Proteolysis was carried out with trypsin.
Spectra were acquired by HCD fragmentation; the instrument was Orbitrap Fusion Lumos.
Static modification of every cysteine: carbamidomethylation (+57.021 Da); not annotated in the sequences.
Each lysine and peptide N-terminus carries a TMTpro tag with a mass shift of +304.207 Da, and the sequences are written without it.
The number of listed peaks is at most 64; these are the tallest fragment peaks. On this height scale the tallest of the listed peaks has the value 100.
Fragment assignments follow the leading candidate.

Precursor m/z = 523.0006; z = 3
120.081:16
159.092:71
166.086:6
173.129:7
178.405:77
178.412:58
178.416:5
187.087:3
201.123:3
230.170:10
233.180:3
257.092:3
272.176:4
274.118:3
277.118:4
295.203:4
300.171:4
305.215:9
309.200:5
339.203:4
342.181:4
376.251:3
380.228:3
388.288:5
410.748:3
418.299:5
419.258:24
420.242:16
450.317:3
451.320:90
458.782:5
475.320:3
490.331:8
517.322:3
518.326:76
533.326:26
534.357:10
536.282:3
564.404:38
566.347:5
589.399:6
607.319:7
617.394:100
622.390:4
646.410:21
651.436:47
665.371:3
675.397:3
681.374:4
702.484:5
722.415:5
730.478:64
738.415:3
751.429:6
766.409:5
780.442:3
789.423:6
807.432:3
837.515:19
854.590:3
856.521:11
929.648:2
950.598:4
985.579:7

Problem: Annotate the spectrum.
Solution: 451.320 (y1) | 564.404 (y2) | 651.436 (y3) | 837.515 (y4) | 950.598 (y5) | 419.258 (b1) | 518.326 (b2) | 617.394 (b3) | 730.478 (b4) | 410.748 (y4-NH3^2+) | 985.579 (b6-H2O) | 490.331 (a2) | 589.399 (a3) | 702.484 (a4) | 517.322 (prec-NH3^3+) | 173.129 (SI-CO internal) | 201.123 (SI internal) | 272.176 (IW-CO internal) | 274.118 (WS internal) | 300.171 (IW internal) | 159.092 (immonium W) | 305.215 (cleaved tag)

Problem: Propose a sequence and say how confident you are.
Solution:
1. NVVIWSIK (99%)

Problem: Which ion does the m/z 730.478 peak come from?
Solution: Peak at m/z 730.478, assigned b4: the first 4 residues (NVVI), charge 1+.